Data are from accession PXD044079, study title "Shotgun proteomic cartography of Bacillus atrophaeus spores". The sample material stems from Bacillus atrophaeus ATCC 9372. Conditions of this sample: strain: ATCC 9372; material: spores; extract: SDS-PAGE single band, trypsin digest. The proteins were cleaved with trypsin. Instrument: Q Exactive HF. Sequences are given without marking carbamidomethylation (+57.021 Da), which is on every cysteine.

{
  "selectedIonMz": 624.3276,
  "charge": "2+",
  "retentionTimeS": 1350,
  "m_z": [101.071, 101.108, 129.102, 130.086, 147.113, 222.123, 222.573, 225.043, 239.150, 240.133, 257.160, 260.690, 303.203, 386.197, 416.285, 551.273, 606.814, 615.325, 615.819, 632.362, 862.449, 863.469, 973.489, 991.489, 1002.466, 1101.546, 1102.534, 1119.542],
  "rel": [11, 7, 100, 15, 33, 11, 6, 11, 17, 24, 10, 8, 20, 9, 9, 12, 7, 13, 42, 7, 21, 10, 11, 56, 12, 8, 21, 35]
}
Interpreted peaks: y1 at 147.113, y3 at 303.203, y4 at 416.285, y6 at 632.362, y8 at 862.449, y9 at 991.489, y10 at 1119.542, b2 at 257.160, b3 at 386.197, b9 at 1002.466, b10 at 1101.546, b10 2+ at 551.273, y1-H2O at 129.102, y1-NH3 at 130.086, y9-H2O at 973.489, y10-NH3 at 1102.534, b2-H2O at 239.150, b2-NH3 at 240.133, a1 at 101.108, parent-H2O 2+ at 615.325, parent-NH3 2+ at 615.819, immonium Q at 101.071
Peptide candidates:
1. KQETEESIGVK | 0.99
Modified residues: none; Chemical formula: C52H90N14O21; Bonds covered: 8 of 10; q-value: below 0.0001; From protein: 2-hydroxyacid dehydrogenase (BATR1942_15240, A0ABN3ZEP6); Position in protein: 182-192; Stretches of unproven order: T4-E5, E6-S7